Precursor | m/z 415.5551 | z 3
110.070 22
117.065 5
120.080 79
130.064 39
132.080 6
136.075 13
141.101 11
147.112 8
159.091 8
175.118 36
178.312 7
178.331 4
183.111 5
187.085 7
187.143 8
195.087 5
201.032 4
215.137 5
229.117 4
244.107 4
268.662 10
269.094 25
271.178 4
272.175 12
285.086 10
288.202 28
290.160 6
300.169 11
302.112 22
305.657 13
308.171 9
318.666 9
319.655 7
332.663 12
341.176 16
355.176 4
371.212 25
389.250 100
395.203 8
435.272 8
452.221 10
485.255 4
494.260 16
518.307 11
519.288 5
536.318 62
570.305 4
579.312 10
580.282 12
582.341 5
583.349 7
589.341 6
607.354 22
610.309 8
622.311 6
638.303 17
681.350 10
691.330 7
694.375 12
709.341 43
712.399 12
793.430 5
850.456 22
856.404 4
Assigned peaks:
| m/z | ion |
|---|---|
| 389.250 | y3 |
| 120.080 | immonium F |
| 536.318 | y4 |
| 709.341 | b7 |
| 175.118 | y1 |
| 288.202 | y2 |
| 850.456 | y7 |
| 110.070 | immonium H |
| 607.354 | y5 |
| 638.303 | b6 |
| 494.260 | y8++ |
| 518.307 | y4-H2O |
| 452.221 | b5 |
| 268.662 | y4++ |
| 579.312 | y10++ |
| 308.171 | internal GLH |
| 159.091 | immonium W |
| 395.203 | b4 |
| 610.309 | a6 |
| 187.143 | internal TL-CO |
| 691.330 | b7-H2O |
| 319.655 | b6++ |
| 589.341 | y5-H2O |
| 793.430 | y6 |
| 195.087 | internal HG |
| 117.065 | a2 |
| 215.137 | internal TL |
| 519.288 | y4-NH3 |
| 570.305 | y10-H2O++ |
| 271.178 | y2-NH3 |
| 244.107 | internal GW |
| 856.404 | b8 |
| 485.255 | y8-H2O++ |
| 355.176 | b7++ |
Candidate sequences:
  SGLHGWAFTLR | more likely than not, 75%
  SGLHGWAFTIR | less likely, 25%
Leucine and isoleucine cannot be told apart here.

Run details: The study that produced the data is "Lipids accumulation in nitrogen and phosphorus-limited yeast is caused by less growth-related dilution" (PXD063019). Species in the dataset: Yarrowia lipolytica and Rhodotorula toruloides. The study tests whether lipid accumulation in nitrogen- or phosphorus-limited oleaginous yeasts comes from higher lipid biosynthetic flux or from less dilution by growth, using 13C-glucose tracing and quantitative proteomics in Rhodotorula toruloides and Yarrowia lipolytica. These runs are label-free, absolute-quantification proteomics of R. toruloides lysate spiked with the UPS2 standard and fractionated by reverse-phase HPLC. Sample conditions: strain: IFO0880; material: cells; method: label-free data-dependent acquisition, Orbitrap Fusion Lumos. Proteolysis was carried out with trypsin. Fragmentation type: HCD.